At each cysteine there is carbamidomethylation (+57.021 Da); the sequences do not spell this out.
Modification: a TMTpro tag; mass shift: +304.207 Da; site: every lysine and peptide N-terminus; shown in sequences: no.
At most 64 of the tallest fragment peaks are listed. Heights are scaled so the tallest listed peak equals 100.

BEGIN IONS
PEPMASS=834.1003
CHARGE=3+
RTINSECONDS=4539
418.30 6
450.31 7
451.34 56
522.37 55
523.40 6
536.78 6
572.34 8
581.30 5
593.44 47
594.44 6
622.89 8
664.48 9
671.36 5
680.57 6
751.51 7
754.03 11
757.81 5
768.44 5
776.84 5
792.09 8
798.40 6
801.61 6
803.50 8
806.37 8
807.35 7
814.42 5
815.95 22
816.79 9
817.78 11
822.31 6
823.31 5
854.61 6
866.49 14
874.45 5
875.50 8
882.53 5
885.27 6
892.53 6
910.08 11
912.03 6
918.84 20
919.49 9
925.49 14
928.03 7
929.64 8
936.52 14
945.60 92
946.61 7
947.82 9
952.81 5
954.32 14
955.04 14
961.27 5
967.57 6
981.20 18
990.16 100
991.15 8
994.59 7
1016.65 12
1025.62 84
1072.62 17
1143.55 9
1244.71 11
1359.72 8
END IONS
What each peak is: 990.16 -> b16++, 945.60 -> b15-H2O++, 1025.62 -> b17++, 451.34 -> y1+, 522.37 -> y2+, 593.44 -> y3+, 918.84 -> b14++, 981.20 -> b16-H2O++, 1072.62 -> b7+, 925.49 -> b6+, 954.32 -> b15++, 866.49 -> y6+, 1016.65 -> b17-H2O++, 1244.71 -> b9+, 817.78 -> b12++, 754.03 -> b11++, 910.08 -> b14-H2O++, 664.48 -> y4+, 1143.55 -> b8+, 622.89 -> b9++, 875.50 -> b13++, 1359.72 -> b10+, 994.59 -> y7+, 751.51 -> y5+, 594.44 -> y3+ iso1, 523.40 -> y2+ iso1, 680.57 -> b10++, 854.61 -> b5+, 418.30 -> b1+, 581.30 -> b2+
Best candidate: LYGSEAFATDFQDSAAAK (confidence 0.99)
PTMs: only the fixed ones
Elemental formula: C100[13C]14H172N22[15N]4O36
Calculated mass: 2499.2779 Da
Cleavages seen: 15 of 17
Source protein: Alpha-1-antichymotrypsin (SERPINA3, P01011)
Residues: 160-177
Organism: Homo sapiens
Order not fixed by the main ion series: G3-E5

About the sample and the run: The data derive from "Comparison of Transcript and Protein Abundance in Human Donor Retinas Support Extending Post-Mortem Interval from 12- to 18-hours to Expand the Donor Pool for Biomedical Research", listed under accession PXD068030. Organism: Homo sapiens. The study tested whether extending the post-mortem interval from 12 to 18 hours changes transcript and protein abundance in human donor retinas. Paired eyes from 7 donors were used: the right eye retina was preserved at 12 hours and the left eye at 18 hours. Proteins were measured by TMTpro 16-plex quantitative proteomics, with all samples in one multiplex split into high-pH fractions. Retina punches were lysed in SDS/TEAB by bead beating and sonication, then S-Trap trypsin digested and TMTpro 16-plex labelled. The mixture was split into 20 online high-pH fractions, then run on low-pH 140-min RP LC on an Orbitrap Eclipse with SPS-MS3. The digesting enzyme was trypsin. The spectra come from Orbitrap Eclipse, and fragmentation was by CID. Low-resolution MS/MS; allow 0.5 m/z on fragment masses.